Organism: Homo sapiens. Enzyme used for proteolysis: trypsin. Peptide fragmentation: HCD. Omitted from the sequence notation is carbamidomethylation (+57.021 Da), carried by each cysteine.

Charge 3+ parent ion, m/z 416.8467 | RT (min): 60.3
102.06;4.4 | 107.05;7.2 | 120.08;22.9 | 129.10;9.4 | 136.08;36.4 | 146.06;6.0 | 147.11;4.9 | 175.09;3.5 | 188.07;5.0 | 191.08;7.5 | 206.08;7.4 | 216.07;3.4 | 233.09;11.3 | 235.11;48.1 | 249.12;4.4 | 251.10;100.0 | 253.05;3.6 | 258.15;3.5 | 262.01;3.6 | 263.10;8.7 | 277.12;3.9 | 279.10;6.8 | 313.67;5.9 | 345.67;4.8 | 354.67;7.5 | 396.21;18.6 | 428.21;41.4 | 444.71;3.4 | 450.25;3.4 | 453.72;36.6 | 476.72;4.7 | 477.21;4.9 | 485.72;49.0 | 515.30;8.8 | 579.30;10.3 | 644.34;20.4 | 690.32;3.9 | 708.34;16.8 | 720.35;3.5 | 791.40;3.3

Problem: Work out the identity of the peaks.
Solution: 147.11 [y1], 450.25 [y3], 579.30 [y4], 708.34 [y5], 354.67 [y5++], 428.21 [y6++], 485.72 [y7++], 279.10 [b2], 129.10 [y1-H2O], 277.12 [y2-NH3], 515.30 [y4-CH4SO], 644.34 [y5-CH4SO], 690.32 [y5-H2O], 345.67 [y5-H2O++], 791.40 [y6-CH4SO], 396.21 [y6-CH4SO++], 453.72 [y7-CH4SO++], 476.72 [y7-H2O++], 477.21 [y7-NH3++], 251.10 [a2], 235.11 [internal-DF-CO], 263.10 [internal-DF], 102.06 [immonium E], 120.08 [immonium F], 136.08 [immonium Y]

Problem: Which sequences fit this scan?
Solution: DYDFEERM(ox)K (very strong)

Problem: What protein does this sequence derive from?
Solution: Zinc finger matrin-type protein 2 (ZMAT2, Q96NC0), residues 139 to 147.

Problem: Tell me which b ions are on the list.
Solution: b2.